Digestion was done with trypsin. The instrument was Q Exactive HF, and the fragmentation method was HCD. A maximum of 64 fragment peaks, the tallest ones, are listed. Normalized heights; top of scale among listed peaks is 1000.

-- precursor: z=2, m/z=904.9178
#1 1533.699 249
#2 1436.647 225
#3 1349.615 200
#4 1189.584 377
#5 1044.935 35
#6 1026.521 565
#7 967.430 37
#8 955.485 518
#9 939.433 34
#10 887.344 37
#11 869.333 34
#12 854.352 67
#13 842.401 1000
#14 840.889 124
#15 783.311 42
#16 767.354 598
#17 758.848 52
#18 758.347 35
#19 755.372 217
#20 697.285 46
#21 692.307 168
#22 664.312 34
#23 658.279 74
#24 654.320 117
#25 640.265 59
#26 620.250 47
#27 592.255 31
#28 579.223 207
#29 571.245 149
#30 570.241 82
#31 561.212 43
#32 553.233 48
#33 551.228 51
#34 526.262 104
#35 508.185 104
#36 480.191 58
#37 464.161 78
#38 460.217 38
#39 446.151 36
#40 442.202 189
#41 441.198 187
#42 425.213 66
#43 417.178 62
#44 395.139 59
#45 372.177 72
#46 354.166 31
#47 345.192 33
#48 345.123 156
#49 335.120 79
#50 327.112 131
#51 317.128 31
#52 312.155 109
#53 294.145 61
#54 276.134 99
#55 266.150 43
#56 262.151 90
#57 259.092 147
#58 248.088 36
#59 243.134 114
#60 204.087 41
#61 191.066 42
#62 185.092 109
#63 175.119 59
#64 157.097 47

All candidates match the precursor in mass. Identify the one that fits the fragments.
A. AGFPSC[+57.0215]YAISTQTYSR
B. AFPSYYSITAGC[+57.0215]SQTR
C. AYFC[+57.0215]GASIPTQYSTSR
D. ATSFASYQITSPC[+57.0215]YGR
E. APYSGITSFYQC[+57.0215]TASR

A fits best.

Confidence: secure, 99%
Matched peaks: internal PS-CO (157.097) | y1 (175.119) | internal PS (185.092) | y2 (262.151) | b3 (276.134) | internal PSC[+57.0215]-H2O (327.112) | internal PSC[+57.0215] (345.123) | internal C[+57.0215]YA (395.139) | y3 (425.213) | b5 (460.217) | internal PSC[+57.0215]Y (508.185) | y4 (526.262) | internal PSC[+57.0215]YA (579.223) | a6 (592.255) | b6 (620.250) | y5 (654.320) | internal PSC[+57.0215]YAI (692.307) | y6 (755.372) | y13-H2O++ (758.347) | y13-H2O++ M+1 (758.848) | y13++ (767.354) | b7 (783.311) | y14++ (840.889) | y7 (842.401) | b8 (854.352) | a9 (939.433) | y8 (955.485) | b9 (967.430) | y9 (1026.521) | y10 (1189.584) | y11 (1349.615) | y12 (1436.647) | y13 (1533.699)